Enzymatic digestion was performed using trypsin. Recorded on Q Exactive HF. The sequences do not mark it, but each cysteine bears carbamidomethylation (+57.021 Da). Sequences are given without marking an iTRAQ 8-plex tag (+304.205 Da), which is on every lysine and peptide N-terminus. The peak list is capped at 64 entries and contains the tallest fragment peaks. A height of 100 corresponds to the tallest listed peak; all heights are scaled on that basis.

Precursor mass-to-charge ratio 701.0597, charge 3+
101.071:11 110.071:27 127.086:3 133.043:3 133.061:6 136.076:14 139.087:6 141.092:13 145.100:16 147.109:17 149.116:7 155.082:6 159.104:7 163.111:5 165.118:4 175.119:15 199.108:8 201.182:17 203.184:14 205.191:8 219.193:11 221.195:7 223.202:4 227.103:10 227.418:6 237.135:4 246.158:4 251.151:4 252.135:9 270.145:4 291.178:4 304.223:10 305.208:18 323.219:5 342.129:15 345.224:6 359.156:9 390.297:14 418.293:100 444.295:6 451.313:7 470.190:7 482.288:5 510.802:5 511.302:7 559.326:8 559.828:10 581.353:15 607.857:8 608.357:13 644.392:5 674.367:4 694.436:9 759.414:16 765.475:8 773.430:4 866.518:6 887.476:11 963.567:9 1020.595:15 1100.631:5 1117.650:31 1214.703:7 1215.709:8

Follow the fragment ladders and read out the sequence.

The precursor appears at m/z 701.0597 with charge 3+; its neutral mass is 2100.157 Da.

Starting from water plus a proton (19.018), the y series reads from the C-terminus:
y1 175.119: +156.101 = R
y2 246.158: +71.039 = A
y3 345.224: +99.066 = V
y4 444.295: +99.071 = V
y5 581.353: +137.058 = H
y6 694.436: +113.083 = L/I
y7 765.475: +71.039 = A
y8 866.518: +101.043 = T
y9 963.567: +97.049 = P
y10 1020.595: +57.028 = G
y11 1117.650: +97.055 = P
y12 1214.703: +97.053 = P
What remains between the final y ion and the whole peptide (MH+)? 886.46 = residues left unassigned

Reading from the N-terminal end, the b series starts at a proton (1.007):
b1 418.293: +417.286 = L/I with the terminal +304.21
b3 644.392: +226.099 = a gap that fits E + P (order open)
b4 759.414: +115.022 = D
b5 887.476: +128.062 = Q

That gives L<gap 226.099>DQPPGPTALHVVAR; these steps do not settle the rest. Read L as L or I.

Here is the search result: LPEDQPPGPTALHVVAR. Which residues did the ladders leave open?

The gap of 226.099 is PE, calculated 226.095.
Total: 2100.163 Da calculated, 2100.157 Da from the precursor.

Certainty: confident, 99%
Peak assignments:
- immonium Q, 101.07
- immonium H, 110.07
- int PG-CO, 127.09
- int PG, 155.08
- y1, 175.12
- int PT, 199.11
- int PE, 227.10
- int HV, 237.14
- y2, 246.16
- int LH, 251.15
- int PPG, 252.14
- int PTA, 270.15
- y5²⁺, 291.18
- int PED, 342.13
- y3, 345.22
- a1, 390.30
- b1, 418.29
- y4, 444.30
- int PEDQ, 470.19
- y9²⁺, 482.29
- y10²⁺, 510.80
- y10²⁺+i, 511.30
- y11²⁺, 559.33
- y11²⁺+i, 559.83
- y5, 581.35
- y12²⁺, 607.86
- b3, 644.39
- y6, 694.44
- b4, 759.41
- y7, 765.48
- y8, 866.52
- b5, 887.48
- y9, 963.57
- y10, 1020.60
- y11-NH3, 1100.63
- y11, 1117.65
- y12, 1214.70
- y12+i, 1215.71